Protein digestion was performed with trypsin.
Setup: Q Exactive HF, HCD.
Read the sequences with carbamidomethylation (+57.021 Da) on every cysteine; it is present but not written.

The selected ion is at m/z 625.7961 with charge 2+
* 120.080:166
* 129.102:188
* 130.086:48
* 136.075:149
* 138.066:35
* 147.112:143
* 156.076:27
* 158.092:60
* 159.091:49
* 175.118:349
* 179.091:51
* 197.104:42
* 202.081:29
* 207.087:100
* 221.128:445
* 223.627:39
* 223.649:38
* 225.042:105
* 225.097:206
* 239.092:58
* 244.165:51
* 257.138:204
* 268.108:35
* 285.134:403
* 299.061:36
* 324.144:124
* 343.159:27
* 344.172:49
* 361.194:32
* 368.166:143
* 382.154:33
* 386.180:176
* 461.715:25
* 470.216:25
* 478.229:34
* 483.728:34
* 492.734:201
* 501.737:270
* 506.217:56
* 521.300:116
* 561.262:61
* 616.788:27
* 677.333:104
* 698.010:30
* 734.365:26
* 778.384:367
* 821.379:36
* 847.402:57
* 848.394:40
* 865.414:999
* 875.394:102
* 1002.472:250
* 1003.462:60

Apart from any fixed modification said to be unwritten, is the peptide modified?
None to report.

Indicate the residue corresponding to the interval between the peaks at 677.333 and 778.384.
The peaks are 101.051 apart, matching threonine (T) with residue mass 101.048.

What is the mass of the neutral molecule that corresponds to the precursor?
1249.578 Da, found by subtracting 1.00728 from the m/z and multiplying the difference by 2.

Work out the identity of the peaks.
120.080: F immonium; 158.092: y1-17; 159.091: W immonium; 175.118: y1; 197.104: internal-HS-28; 207.087: internal-HS-18; 221.128: a2; 225.097: internal-HS; 257.138: internal-FH-28; 285.134: internal-FH; 344.172: y2-17; 361.194: y2; 368.166: b3-18; 386.180: b3; 492.734: y8-18^2; 501.737: y8^2; 616.788: p-18^2; 677.333: y5; 778.384: y6; 847.402: y7-18; 848.394: y7-17; 865.414: y7; 1002.472: y8

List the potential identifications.
1. TFHSTNTTWR (very high)

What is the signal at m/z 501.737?
That's y8^2 at m/z 501.737, in other words the last 8 residues (HSTNTTWR), charge 2+.